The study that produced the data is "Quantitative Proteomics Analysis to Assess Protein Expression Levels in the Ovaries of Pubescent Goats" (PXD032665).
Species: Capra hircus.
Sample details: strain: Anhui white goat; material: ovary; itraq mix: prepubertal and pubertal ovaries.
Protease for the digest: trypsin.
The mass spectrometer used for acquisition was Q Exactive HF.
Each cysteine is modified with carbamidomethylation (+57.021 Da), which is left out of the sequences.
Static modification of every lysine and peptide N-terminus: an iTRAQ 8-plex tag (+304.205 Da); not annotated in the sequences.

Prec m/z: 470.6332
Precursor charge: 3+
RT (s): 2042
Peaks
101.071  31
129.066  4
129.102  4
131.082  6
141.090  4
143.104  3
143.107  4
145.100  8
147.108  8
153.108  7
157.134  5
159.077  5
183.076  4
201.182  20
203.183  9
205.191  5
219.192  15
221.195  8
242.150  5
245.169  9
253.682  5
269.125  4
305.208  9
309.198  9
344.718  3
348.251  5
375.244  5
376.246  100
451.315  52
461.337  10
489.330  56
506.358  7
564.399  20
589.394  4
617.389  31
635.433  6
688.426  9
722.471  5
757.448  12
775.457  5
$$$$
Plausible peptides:
  ALQASALK [99%]
Theoretical neutral mass: 1408.8863 Da; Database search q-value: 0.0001; Protein: Fructose-bisphosphate aldolase (ALDOA, A0A8C2S6R2); Position in protein: 386-393; Taxon: Capra hircus; Stretches of unproven order: none
Peak identities:
376.25,b_1
489.33,b_2
451.32,y_1
101.07,imm Q
617.39,b_3
564.40,y_2
757.45,b_5-H2O
461.34,a_2
688.43,b_4
131.08,internal AS-CO
635.43,y_3
242.15,internal LQ
722.47,y_4
775.46,b_5
348.25,a_1
159.08,internal AS
589.39,a_3